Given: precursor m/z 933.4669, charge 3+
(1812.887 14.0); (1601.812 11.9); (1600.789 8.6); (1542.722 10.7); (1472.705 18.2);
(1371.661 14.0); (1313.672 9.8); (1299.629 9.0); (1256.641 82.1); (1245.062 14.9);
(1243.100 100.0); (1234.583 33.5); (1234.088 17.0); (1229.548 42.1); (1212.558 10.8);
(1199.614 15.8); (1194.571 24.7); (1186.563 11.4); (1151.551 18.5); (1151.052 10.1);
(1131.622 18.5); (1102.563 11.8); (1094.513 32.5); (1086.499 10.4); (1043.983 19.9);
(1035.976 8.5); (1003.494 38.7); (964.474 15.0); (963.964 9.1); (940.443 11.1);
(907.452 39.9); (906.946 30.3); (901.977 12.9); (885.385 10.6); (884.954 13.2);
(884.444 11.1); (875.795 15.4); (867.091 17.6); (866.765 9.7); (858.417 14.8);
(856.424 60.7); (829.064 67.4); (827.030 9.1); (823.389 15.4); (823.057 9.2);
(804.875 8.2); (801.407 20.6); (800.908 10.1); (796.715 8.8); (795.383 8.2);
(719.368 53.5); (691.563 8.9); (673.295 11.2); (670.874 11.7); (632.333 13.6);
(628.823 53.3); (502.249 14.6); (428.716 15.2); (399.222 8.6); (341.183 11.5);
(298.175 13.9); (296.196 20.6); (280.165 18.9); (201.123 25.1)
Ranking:
1) LSIPSLTC[Carbamidomethyl]NPDKTDGPVFHSNTLER (0.99)
Molecular formula: C120H192N34O41S; Error: +3.0 ppm; Explained intensity: 74%; Bond coverage: 19 of 24; Protein: Angiomotin (AMOT, Q4VCS5); Location: 1040-1064; Taxon: Homo sapiens; Neutral mass: 2797.379 Da
Ion assignments: y(22)(2+) = 1243.100, y(11) = 1256.641, y(22)(3+) = 829.064, y(7) = 856.424, y(6) = 719.368, y(11)(2+) = 628.823, y(16)(2+) iso1 = 907.452, y(8) = 1003.494, y(22)-17(2+) = 1234.583, y(19)(2+) = 1094.513, y(16)(2+) = 906.946, b(2) = 201.123, y(21)(2+) = 1194.571, b(3)-18 = 296.196, y(18)(2+) = 1043.983, int SIP-18 = 280.165, y(20)(2+) iso1 = 1151.551, y(13) = 1472.705, y(22)-18(2+) = 1234.088, y(10) = 1199.614, y(7)(2+) = 428.716, y(17)(2+) iso1 = 964.474, y(15)(2+) = 858.417, y(8)(2+) = 502.249, y(12) = 1371.661, y(16) = 1812.887, int SIP = 298.175, y(5) = 632.333, y(9) = 1102.563, int PDK = 341.183, int PSLTC[Carbamidomethyl]N = 673.295, b(14) = 1542.722, y(20)(2+) = 1151.052, y(14)(2+) = 800.908, y(17)(2+) = 963.964, y(23)(2+) = 1299.629, int PSLT = 399.222, y(14) = 1600.789

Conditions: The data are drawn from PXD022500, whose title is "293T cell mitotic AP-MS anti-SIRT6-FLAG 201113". Biological source: Homo sapiens. The sample: strain: HEK293T; material: cells; treatment: paclitaxel (mitotic arrest); time: mitosis; medium: DMEM with 10% fetal bovine serum; extract: anti-FLAG immunoprecipitation, in-gel digest. Enzymatic digestion was performed using trypsin. Fragmentation: HCD; instrument: Q Exactive HF.